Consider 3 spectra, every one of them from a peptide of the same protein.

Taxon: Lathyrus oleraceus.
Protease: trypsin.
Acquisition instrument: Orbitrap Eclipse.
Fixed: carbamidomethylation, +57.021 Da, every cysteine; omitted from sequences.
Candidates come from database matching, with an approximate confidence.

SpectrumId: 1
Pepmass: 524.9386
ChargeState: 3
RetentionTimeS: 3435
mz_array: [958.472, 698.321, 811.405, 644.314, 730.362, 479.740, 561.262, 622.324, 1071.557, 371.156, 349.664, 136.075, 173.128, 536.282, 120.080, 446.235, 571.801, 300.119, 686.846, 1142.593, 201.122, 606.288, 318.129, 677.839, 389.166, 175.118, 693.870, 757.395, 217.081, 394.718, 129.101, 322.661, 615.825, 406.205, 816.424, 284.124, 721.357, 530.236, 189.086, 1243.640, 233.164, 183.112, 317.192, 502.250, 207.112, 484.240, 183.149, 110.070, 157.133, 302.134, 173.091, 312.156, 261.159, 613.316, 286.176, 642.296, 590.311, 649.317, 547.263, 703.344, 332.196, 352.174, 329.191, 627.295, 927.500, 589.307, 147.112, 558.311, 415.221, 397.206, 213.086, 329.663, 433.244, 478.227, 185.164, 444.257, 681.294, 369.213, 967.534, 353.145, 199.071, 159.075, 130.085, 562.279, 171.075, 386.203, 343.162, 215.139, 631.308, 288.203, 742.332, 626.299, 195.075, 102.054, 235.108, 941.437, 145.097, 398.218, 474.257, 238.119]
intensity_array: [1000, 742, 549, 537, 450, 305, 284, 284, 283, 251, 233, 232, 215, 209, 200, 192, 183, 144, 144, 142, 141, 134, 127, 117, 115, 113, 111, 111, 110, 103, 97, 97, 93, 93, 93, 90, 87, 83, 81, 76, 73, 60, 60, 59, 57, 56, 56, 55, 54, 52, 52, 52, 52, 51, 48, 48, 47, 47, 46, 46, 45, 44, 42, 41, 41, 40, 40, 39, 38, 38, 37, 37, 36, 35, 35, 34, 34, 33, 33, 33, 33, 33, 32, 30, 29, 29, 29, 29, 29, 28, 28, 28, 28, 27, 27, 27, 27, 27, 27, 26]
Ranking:
  ISETAIFLHDEAAR (0.99)
Matched peaks: 102.054 [imm(E)], 110.070 [imm(H)], 120.080 [imm(F)], 145.097 [internal TA-CO], 173.091 [internal TA], 173.128 [a2], 175.118 [y1], 183.112 [b2-H2O], 189.086 [internal SE-CO], 199.071 [internal SE-H2O], 201.122 [b2], 217.081 [internal SE], 233.164 [internal IF-CO], 261.159 [internal IF], 284.124 [internal ETA-H2O], 286.176 [internal TAI], 300.119 [internal SET-H2O], 302.134 [internal ETA], 312.156 [b3-H2O], 317.192 [y3], 318.129 [internal SET], 332.196 [internal AIF], 349.664 [y6²⁺], 389.166 [internal SETA], 398.218 [internal FLH], 406.205 [y7²⁺], 415.221 [y11³⁺], 433.244 [internal TAIF], 446.235 [y4], 474.257 [a5], 479.740 [y8²⁺], 484.240 [b5-H2O], 502.250 [b5], 536.282 [y9²⁺], 561.262 [y5], 571.801 [y10²⁺], 613.316 [y11-H2O²⁺], 622.324 [y11²⁺], 677.839 [y12-H2O²⁺], 681.294 [y6-NH3], 686.846 [y12²⁺], 698.321 [y6], 721.357 [y13-H2O²⁺], 730.362 [y13²⁺], 811.405 [y7], 958.472 [y8], 1071.557 [y9], 1142.593 [y10], 1243.640 [y11]

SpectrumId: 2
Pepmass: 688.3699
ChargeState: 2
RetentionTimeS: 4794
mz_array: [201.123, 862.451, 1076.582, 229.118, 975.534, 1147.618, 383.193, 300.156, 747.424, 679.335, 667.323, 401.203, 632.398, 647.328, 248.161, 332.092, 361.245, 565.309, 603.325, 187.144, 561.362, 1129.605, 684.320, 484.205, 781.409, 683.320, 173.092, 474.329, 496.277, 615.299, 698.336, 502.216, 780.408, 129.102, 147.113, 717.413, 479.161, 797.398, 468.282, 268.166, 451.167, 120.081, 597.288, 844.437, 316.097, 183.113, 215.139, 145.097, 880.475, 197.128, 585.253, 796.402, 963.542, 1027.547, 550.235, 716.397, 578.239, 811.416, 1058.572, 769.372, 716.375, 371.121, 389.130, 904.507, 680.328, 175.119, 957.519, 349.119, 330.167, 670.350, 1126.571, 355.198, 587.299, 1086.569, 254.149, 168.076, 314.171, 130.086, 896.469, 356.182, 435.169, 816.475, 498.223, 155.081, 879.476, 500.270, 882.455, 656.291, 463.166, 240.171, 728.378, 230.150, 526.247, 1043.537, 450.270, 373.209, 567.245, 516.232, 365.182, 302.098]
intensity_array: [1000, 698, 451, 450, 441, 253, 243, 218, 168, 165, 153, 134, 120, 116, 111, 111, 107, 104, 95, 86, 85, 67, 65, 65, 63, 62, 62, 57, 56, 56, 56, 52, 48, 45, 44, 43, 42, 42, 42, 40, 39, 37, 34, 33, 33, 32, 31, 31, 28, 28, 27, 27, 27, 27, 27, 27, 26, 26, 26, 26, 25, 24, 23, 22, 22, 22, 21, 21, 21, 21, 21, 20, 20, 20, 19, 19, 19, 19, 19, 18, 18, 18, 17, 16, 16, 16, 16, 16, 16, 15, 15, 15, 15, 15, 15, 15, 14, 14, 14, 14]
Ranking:
  DLATIDDASLLTK (0.99)
Matched peaks: 129.102 [y1-H2O], 130.086 [y1-NH3], 145.097 [internal AT-CO], 147.113 [y1], 155.081 [internal AT-H2O], 173.092 [internal AT], 187.144 [internal TI-CO], 197.128 [internal TI-H2O], 201.123 [a2], 215.139 [internal TI], 229.118 [b2], 230.150 [y2-H2O], 248.161 [y2], 300.156 [b3], 302.098 [internal DDA], 330.167 [internal TID], 361.245 [y3], 373.209 [a4], 383.193 [b4-H2O], 389.130 [internal DDAS], 401.203 [b4], 474.329 [y4], 496.277 [b5-H2O], 561.362 [y5], 565.309 [y11-H2O²⁺], 632.398 [y6], 747.424 [y7], 844.437 [y8-H2O], 862.451 [y8], 957.519 [y9-H2O], 975.534 [y9], 1058.572 [y10-H2O], 1076.582 [y10], 1129.605 [y11-H2O], 1147.618 [y11]

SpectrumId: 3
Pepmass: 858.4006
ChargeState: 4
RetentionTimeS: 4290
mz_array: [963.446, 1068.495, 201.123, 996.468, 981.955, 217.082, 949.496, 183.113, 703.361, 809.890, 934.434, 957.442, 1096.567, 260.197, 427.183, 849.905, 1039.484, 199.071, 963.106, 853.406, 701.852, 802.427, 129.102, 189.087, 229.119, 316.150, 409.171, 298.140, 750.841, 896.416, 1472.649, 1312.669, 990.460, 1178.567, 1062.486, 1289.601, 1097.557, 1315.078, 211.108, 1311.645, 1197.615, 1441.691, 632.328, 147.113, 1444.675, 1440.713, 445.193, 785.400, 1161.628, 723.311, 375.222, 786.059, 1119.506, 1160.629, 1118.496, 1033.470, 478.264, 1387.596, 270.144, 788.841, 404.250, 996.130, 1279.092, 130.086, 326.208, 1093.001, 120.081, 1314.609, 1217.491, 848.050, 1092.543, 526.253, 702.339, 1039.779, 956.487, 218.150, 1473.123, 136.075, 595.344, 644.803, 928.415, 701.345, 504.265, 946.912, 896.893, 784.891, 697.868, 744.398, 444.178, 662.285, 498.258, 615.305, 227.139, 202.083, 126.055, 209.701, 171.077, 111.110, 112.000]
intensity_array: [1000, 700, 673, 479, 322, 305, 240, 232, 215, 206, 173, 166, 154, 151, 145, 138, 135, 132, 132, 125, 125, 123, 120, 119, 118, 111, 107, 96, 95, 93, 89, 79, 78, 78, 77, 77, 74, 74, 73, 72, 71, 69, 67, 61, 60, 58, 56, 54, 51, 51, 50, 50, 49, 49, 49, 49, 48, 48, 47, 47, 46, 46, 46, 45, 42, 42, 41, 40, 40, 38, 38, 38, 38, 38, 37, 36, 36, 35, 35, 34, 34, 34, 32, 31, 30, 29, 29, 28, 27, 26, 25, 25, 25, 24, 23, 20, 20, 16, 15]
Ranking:
  EVSEVSNESDGDRDLTEKENTFFVAQEDIK (0.99)
Matched peaks: 120.081 [imm(F)], 129.102 [y1-H2O], 130.086 [y1-NH3], 147.113 [y1], 201.123 [a2], 211.108 [b2-H2O], 229.119 [b2], 260.197 [y2], 298.140 [b3-H2O], 316.150 [b3], 375.222 [y3], 427.183 [b4-H2O], 445.193 [b4], 504.265 [y4], 526.253 [b5-H2O], 615.305 [y5-NH3], 632.328 [y5], 703.361 [y6], 784.891 [y13²⁺], 785.400 [y7-NH3], 802.427 [y7], 949.496 [y8], 956.487 [y16²⁺], 963.106 [y25³⁺], 996.130 [y26³⁺], 1096.567 [y9], 1197.615 [y10], 1279.092 [y22²⁺], 1311.645 [y11], 1315.078 [b23²⁺], 1440.713 [y12]

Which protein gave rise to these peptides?
K(+) efflux antiporter 2 (KIW84_033671, A0A9D4XWH9, Pisum sativum).

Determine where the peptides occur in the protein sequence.
ISETAIFLHDEAAR (194-207), EVSEVSNESDGDRDLTEKENTFFVAQEDIK (259-288), DLATIDDASLLTK (411-423).

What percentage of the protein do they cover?
They cover 5% of the protein, 57 of its 1199 residues.